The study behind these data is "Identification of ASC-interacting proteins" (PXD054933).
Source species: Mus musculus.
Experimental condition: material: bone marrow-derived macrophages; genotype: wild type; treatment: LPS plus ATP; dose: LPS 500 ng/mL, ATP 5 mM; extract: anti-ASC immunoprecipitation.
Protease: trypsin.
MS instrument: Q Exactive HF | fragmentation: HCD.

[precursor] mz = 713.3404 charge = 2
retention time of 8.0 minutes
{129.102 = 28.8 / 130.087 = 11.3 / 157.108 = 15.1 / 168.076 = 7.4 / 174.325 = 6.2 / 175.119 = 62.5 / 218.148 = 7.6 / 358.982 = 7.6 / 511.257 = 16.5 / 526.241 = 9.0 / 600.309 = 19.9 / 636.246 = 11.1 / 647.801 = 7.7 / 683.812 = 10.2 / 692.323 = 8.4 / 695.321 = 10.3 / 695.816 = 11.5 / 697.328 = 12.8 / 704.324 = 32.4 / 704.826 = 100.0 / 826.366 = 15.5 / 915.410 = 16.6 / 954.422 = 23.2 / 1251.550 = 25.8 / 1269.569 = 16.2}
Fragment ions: 175.119 = y1 +R, 600.309 = y6, 915.410 = y9 +GEE, 1269.569 = y13, 511.257 = b5, 697.328 = b7 +GE, 826.366 = b8 +E, 954.422 = b10 +AG, 526.241 = b11++ +P, 1251.550 = b13 +AE, 157.108 = y1-H2O, 704.324 = precursor-H2O++, 704.826 = precursor-NH3++
Peptide candidates: {"RGPAEGEEAGPAER": 0.99}
Modified residues: none | Molecular formula: C57H92N20O23 | Error: +1.3 ppm | Share of listed intensity explained: 74% | Cleavages seen: 7 of 13 | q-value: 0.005 | Order not fixed by the main ion series: G2-E5, G6-E7, A9-G10, A12-E13